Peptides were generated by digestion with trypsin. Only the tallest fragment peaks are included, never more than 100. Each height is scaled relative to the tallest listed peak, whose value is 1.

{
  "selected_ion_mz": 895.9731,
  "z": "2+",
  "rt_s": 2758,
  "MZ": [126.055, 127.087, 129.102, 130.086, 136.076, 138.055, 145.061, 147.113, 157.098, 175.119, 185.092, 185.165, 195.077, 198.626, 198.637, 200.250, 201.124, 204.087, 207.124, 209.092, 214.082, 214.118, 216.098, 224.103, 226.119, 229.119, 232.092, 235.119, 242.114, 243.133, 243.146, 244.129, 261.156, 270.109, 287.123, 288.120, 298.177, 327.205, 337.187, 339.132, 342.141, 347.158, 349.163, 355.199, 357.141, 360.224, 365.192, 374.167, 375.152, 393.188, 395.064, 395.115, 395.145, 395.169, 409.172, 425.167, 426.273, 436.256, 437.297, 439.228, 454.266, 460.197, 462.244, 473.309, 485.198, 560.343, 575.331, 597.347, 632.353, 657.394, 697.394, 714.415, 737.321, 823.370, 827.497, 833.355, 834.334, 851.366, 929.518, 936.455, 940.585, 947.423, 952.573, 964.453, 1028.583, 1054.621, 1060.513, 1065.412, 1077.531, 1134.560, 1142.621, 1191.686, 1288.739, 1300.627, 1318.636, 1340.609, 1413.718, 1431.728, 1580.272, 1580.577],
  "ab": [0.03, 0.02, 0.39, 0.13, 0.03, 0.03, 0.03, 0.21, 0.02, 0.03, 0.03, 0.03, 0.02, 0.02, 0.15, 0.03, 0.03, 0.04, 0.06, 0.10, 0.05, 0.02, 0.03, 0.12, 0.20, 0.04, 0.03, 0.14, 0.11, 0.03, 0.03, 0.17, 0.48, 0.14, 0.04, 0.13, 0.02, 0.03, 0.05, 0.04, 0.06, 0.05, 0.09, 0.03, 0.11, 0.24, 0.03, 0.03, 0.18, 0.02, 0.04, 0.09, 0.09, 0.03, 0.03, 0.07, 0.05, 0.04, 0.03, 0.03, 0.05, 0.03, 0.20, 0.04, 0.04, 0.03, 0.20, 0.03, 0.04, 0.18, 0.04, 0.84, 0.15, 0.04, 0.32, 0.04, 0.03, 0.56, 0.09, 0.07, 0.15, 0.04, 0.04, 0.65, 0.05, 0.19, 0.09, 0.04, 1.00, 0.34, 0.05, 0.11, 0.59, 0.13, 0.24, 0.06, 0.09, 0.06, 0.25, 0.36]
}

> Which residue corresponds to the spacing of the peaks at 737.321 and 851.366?
The separation is 114.045, consistent with asparagine (N) at residue mass 114.043.

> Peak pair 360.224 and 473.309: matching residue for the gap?
Taking the difference yields 113.085, in agreement with leucine or isoleucine (L/I), residue mass 113.084.

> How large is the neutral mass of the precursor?
1789.932 Da = 2 × (m/z − 1.00728).

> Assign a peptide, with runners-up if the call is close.
  [Acetyl]-TSGSQPHNLIGPSLVNK (near certain)

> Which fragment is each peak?
y1-H2O 129.102, y1-NH3 130.086, internal-SG 145.061, y1 147.113, internal-PS-CO 157.098, internal-PS 185.092, internal-SL 201.124, internal-PH-CO 207.124, internal-SGS-H2O 214.082, internal-VN 214.118, internal-SQ 216.098, internal-GPS-H2O 224.103, internal-QP 226.119, internal-SGS 232.092, internal-PH 235.119, internal-GPS 242.114, y2-H2O 243.146, y2-NH3 244.129, y2 261.156, b3-H2O 270.109, b3 288.120, internal-PSL 298.177, internal-LVN 327.205, a4 347.158, internal-PHN 349.163, internal-IGPS 355.199, b4-H2O 357.141, y3 360.224, internal-HNL 365.192, b4 375.152, internal-PHNL 462.244, y4 473.309, b5-H2O 485.198, y5 560.343, internal-PHNLI 575.331, internal-PHNLIG 632.353, y6 657.394, y7-NH3 697.394, y7 714.415, b7 737.321, a8 823.370, y8 827.497, b8-H2O 833.355, b8-NH3 834.334, b8 851.366, a9 936.455, y9 940.585, b9-NH3 947.423, b9 964.453, y10 1054.621, b10-NH3 1060.513, b10 1077.531, b11 1134.560, y11 1191.686, y12 1288.739, b13-H2O 1300.627, b13 1318.636, b14-H2O 1413.718, b14 1431.728

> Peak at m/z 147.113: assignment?
That's y1 at m/z 147.113, in other words the last residue (K), charge 1+.

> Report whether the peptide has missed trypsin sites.
It has none.

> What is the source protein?
Putative tegumental protein; Tegumental antigen (A0A3Q0KHY3), residues 2 to 18.